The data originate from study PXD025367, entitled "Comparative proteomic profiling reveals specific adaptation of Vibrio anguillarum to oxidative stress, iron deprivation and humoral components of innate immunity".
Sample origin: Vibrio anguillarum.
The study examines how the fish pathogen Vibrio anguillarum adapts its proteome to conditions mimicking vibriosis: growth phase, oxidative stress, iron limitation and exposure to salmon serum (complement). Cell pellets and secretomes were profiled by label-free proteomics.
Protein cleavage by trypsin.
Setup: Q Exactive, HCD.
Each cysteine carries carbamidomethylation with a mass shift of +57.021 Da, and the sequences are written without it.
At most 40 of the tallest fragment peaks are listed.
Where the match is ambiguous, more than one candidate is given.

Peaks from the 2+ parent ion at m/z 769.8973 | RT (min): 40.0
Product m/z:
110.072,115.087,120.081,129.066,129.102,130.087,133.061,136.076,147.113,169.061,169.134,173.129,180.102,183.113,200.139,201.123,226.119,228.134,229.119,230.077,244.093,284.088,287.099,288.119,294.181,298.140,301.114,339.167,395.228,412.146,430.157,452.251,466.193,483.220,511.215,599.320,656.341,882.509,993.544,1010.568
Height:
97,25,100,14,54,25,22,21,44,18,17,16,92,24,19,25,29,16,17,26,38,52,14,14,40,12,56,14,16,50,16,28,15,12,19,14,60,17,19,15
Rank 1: EGDQVQLIGFGTFK
Chance of being right: 99%
Next best: n/a
Interpreted peaks:
mz,ion
147.113,y1
294.181,y2
395.228,y3
452.251,y4
599.320,y5
656.341,y6
882.509,y8
1010.568,y9
430.157,b4
129.102,y1-18
130.087,y1-17
993.544,y9-17
169.061,b2-18
284.088,b3-18
412.146,b4-18
511.215,b5-18
200.139,internal QV-28
228.134,internal QV
244.093,internal DQ
301.114,internal GDQ
120.081,immonium F